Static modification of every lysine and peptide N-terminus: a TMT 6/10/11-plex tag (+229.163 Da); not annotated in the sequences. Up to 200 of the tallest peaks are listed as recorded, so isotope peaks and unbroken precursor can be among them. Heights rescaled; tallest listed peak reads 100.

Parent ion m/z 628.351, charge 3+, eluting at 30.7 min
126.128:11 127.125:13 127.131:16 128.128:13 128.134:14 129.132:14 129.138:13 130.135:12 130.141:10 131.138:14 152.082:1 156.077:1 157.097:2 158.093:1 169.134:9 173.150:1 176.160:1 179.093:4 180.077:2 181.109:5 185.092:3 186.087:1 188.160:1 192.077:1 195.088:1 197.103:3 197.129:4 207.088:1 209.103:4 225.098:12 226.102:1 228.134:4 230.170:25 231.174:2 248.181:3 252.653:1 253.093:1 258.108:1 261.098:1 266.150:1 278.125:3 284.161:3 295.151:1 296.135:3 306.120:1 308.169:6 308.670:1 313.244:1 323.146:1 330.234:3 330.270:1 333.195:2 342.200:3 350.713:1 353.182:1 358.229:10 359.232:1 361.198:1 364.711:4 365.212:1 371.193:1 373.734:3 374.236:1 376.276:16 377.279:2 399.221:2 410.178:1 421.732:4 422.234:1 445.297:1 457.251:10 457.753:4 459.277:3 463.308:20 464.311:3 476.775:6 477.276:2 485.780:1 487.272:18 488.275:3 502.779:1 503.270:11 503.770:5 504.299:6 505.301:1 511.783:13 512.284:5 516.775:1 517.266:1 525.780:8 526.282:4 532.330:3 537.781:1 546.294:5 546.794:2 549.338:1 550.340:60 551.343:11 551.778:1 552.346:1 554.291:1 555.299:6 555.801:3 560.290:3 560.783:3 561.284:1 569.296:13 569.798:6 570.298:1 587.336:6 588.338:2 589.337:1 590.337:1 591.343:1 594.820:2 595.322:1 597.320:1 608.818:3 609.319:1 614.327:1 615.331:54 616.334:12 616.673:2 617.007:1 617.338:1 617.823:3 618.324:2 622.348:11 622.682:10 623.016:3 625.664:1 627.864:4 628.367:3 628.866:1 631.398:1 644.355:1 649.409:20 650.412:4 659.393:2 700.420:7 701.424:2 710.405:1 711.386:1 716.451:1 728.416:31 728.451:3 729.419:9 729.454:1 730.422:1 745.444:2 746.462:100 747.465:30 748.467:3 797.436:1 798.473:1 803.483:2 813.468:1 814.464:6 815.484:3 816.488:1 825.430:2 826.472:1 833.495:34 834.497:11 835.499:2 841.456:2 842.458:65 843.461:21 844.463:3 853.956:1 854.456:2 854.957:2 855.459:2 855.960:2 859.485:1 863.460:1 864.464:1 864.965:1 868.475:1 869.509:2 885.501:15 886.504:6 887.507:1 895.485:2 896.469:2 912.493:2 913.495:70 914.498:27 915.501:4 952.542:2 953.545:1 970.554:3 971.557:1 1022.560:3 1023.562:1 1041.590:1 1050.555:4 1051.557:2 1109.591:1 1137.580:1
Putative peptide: QEQINAHSPVSSK
Probability correct: 99%
Modifications: only the fixed ones | Molecular formula: C75[13C]8H137N21[15N]2O26 | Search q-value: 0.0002 | Stretches of unproven order: none
Ion assignments: reporter ion = 126.13, reporter ion = 127.13, reporter ion = 127.13, reporter ion = 128.13, reporter ion = 128.13, reporter ion = 129.13, reporter ion = 129.14, reporter ion = 130.14, reporter ion = 130.14, reporter ion = 131.14, internal SP-CO = 157.10, internal NA-CO = 158.09, internal PV-CO = 169.13, internal AH-CO = 181.11, internal SP = 185.09, internal NA = 186.09, internal HS-CO = 197.10, internal PV = 197.13, internal HS-H2O = 207.09, internal AH = 209.10, internal HS = 225.10, internal HS iso1 = 226.10, internal IN = 228.13, cleaved tag = 230.17, cleaved tag iso1 = 231.17, internal EQ = 258.11, internal SPV-H2O = 266.15, internal AHS-H2O = 278.13, internal SPV = 284.16, internal AHS = 296.14, internal NAH = 323.15, a1 = 330.23, internal EQI-H2O = 353.18, b1 = 358.23, b1 iso1 = 359.23, internal EQI = 371.19, y5++ = 373.73, y5++ iso1 = 374.24, y1 = 376.28, y1 iso1 = 377.28, internal NAHS = 410.18, y2-H2O = 445.30, a2 = 459.28, y2 = 463.31, y2 iso1 = 464.31, y7-H2O++ = 476.78, y7-H2O++ iso1 = 477.28, y7++ = 485.78, b2 = 487.27, b2 iso1 = 488.28, b7-H2O++ = 516.78, b7-NH3++ = 517.27, b7++ = 525.78, b7++ iso1 = 526.28, y3-H2O = 532.33, y3 = 550.34, y3 iso1 = 551.34, y3 iso2 = 552.35, b8-H2O++ = 560.29, b8-NH3++ = 560.78, b8-NH3++ iso1 = 561.28, b8++ = 569.30, b8++ iso1 = 569.80, b8++ iso2 = 570.30, a3 = 587.34, a3 iso1 = 588.34, a3 iso2 = 589.34, a3 iso3 = 590.34, b3-H2O = 597.32, b9-H2O++ = 608.82, b9-H2O++ iso1 = 609.32, b3 = 615.33, b3 iso1 = 616.33, b3 iso2 = 617.34, b9++ = 617.82, b9++ iso1 = 618.32, precursor-H2O+++ = 622.35, precursor-H2O+++ iso1 = 622.68, precursor-H2O+++ iso2 = 623.02, y4-H2O = 631.40, y4 = 649.41, y4 iso1 = 650.41, a4 = 700.42, a4 iso1 = 701.42, b4-H2O = 710.41, b4-NH3 = 711.39, b4 = 728.42, y5-H2O = 728.45, b4 iso1 = 729.42, y5-H2O iso1 = 729.45, b4 iso2 = 730.42, y5 = 746.46, y5 iso1 = 747.47, y5 iso2 = 748.47, a5 = 814.46, y6-H2O = 815.48, y6-H2O iso1 = 816.49, b5-NH3 = 825.43, y6 = 833.50, y6 iso1 = 834.50, y6 iso2 = 835.50, b5 = 842.46, b5 iso1 = 843.46, b5 iso2 = 844.46, a6 = 885.50, a6 iso1 = 886.50, a6 iso2 = 887.51, b6-H2O = 895.49, b6-NH3 = 896.47, b6 = 913.50, b6 iso1 = 914.50, b6 iso2 = 915.50, y7-H2O = 952.54, y7-H2O iso1 = 953.55, y7 = 970.55, y7 iso1 = 971.56, a7 = 1022.56, a7 iso1 = 1023.56, y8 = 1041.59, b7 = 1050.56, b7 iso1 = 1051.56, a8 = 1109.59, b8 = 1137.58

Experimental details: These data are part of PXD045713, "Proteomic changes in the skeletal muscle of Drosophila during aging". Source species: Drosophila melanogaster. Conditions of this sample: run type: fraction series; strain: w1118; material: thorax (skeletal muscle), male; mixed conditions: age 1 week and 8 weeks; fraction: 12. Digestion was done with trypsin. The instrument was Orbitrap Fusion, and the fragmentation method was HCD.